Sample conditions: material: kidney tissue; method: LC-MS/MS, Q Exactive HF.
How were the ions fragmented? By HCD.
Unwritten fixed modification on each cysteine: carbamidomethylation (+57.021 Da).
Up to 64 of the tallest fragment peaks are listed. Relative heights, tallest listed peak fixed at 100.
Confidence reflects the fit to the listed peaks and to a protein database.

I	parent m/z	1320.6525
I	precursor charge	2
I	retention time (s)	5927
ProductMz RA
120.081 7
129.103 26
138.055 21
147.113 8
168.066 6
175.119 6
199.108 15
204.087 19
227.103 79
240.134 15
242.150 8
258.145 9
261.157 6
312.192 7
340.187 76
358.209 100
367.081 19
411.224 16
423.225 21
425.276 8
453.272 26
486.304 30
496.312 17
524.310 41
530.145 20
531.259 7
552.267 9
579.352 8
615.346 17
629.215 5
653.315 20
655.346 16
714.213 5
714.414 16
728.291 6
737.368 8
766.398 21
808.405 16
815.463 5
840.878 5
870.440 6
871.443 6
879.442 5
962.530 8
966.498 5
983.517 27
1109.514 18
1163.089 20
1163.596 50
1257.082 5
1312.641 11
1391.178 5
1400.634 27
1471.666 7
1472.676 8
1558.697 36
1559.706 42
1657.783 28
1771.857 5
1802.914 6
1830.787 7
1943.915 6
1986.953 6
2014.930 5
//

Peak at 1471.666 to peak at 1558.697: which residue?
A gap of 87.031 fits serine (S), residue mass 87.032.

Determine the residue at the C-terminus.
Lysine (K).

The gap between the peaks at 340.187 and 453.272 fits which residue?
The residue matching the gap of 113.085 is leucine or isoleucine (L/I), residue mass 113.084.

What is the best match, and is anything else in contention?
PEILAMTNLVSAYQNNDITEFEK (0.99)

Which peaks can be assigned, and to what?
[(227.103, "b2"), (340.187, "b3"), (1559.706, "y13 iso1"), (524.310, "b5"), (1558.697, "y13"), (1657.783, "y14"), (1400.634, "y11"), (983.517, "b9"), (129.103, "y1-H2O"), (453.272, "b4"), (766.398, "y6"), (423.225, "y3"), (653.315, "y5"), (1109.514, "y9"), (496.312, "a5"), (655.346, "b6"), (199.108, "a2"), (552.267, "y4"), (258.145, "y2-H2O"), (1472.676, "y12 iso1"), (425.276, "a4"), (147.113, "y1"), (120.081, "immonium F"), (312.192, "a3"), (1471.666, "y12"), (871.443, "b8 iso1"), (870.440, "b8"), (966.498, "b9-NH3")]

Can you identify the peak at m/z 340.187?
The peak at m/z 340.187 comes from b3, that is, the first 3 residues (PEI), charge 1+.

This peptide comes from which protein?
COP9 signalosome complex subunit 2 (COPS2, P61201), residues 306 to 328.

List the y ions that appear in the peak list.
y1, y3, y4, y5, y6, y9, y11, y12, y13 and y14.